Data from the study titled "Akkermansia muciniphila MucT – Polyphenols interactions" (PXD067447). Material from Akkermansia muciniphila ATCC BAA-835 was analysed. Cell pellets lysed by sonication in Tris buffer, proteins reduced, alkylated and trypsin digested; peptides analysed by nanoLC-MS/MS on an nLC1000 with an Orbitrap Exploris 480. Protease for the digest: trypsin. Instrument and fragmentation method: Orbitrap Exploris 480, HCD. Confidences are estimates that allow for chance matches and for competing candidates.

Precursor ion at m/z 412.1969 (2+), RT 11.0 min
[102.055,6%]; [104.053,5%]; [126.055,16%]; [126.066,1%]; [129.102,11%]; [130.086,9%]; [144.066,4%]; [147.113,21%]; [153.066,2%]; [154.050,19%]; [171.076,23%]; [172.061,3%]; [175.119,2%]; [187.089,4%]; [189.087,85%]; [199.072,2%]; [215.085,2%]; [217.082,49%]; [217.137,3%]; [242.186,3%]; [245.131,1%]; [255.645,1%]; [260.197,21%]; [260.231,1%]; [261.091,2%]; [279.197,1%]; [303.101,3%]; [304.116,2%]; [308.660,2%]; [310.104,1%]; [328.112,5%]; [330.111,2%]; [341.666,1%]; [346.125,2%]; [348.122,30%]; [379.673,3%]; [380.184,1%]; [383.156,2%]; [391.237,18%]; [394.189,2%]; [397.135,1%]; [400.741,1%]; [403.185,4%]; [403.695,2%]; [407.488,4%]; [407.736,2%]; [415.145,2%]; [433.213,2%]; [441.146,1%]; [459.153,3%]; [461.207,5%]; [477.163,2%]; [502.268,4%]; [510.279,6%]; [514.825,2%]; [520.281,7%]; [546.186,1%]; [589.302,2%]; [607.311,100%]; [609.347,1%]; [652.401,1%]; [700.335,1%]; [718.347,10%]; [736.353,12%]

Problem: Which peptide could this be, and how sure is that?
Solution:
- SESEMLK (prob. 0.99)

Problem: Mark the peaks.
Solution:
y(1) 147.113
y(2) 260.197
y(3) 391.237
y(4) 520.281
y(5) 607.311
y(6) 736.353
b(2) 217.082
b(3) 304.116
y(1)-H2O 129.102
y(1)-NH3 130.086
y(2)-H2O 242.186
y(4)-H2O 502.268
y(5)-H2O 589.302
y(6)-H2O 718.347
b(2)-H2O 199.072
b(4)-H2O 415.145
b(5)-H2O 546.186
a(2) 189.087
internal-ML-CO 217.137
internal-ML 245.131
internal-EM 261.091
internal-ESE-H2O 328.112
internal-SEM-H2O 330.111
internal-ESE 346.125
internal-SEM 348.122
internal-SEML 461.207
internal-ESEM 477.163
immonium E 102.055
immonium M 104.053

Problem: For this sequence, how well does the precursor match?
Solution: Error in ppm: -0.1 (calculated m/z 412.1969).

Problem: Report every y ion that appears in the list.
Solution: y1, y2, y3, y4, y5 and y6.